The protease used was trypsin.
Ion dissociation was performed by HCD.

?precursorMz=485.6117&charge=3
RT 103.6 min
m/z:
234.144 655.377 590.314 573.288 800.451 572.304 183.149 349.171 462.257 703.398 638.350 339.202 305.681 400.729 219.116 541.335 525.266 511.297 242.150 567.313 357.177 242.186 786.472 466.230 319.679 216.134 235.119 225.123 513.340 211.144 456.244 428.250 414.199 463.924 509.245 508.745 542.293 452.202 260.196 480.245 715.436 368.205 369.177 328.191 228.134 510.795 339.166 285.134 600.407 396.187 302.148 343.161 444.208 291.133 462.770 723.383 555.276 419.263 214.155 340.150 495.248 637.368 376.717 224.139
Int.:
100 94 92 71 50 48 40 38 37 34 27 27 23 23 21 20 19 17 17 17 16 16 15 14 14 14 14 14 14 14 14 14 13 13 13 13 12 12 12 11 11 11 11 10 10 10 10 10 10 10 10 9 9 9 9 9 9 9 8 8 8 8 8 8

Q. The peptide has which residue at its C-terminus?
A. Lysine [K].

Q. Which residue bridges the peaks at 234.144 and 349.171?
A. Subtraction gives 115.027, which matches the residue mass of aspartate (D) (115.027).

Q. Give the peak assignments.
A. y2 (234.144) | b6 (655.377) | y5 (590.314) | y5-NH3 (573.288) | y7 (800.451) | y5-H2O (572.304) | int. PL-CO (183.149) | y3 (349.171) | y4 (462.257) | y6 (703.398) | b6-NH3 (638.350) | int. PLQ (339.202) | y7(2+) (400.729) | b5 (541.335) | int. LQ (242.150) | int. PLQLD (567.313) | int. QLD (357.177) | b2 (242.186) | b6-NH3(2+) (319.679) | y2-H2O (216.134) | a5 (513.340) | int. PL (211.144) | b4 (428.250) | int. EGLN (414.199) | b7-NH3(2+) (368.205) | b6(2+) (328.191) | int. LN (228.134) | int. QLDS (444.208) | int. LQ-CO (214.155) | b6-H2O (637.368) | b7(2+) (376.717)

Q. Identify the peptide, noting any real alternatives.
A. {"LKEGLNPLQLDSK": "99%"}

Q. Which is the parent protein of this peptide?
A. Pyruvate flavodoxin/ferrodoxin oxidoreductase (nifJ, Q8KC02), residues 1116 to 1128.

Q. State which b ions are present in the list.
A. b2, b4, b5, b6 and b7.